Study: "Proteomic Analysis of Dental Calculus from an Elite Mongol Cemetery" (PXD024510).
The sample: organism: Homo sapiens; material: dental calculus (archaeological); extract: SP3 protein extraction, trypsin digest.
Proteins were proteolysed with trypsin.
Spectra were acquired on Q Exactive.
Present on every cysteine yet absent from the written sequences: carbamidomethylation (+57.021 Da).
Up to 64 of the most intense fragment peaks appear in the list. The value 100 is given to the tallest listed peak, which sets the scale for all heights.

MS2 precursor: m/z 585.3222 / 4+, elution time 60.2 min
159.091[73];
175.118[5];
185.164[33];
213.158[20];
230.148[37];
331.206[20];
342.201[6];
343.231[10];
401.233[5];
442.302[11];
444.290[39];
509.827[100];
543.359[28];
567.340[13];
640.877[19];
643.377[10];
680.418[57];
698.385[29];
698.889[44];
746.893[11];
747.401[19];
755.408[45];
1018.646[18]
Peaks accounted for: 509.827 [y9^2+], 159.091 [imm W], 680.418 [y6], 755.408 [y13^2+], 698.889 [y12^2+ isotope], 444.290 [y4], 230.148 [b2], 185.164 [internal IV-CO], 698.385 [y12^2+], 543.359 [y5], 331.206 [y3], 213.158 [internal IV], 640.877 [y11^2+], 747.401 [y13-NH3^2+ isotope], 1018.646 [y9], 567.340 [y10^2+], 442.302 [b4], 746.893 [y13-NH3^2+], 343.231 [b3], 643.377 [b6], 175.118 [y1]
Leading candidate: TKIVNSWNDFDPLKHVIVGR - 0.99
Error: +0.1 ppm | Intensity explained: 98% | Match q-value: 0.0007 | Residues whose order the peaks leave open: T1-K2, N5-S6, P12-K14, V18-G19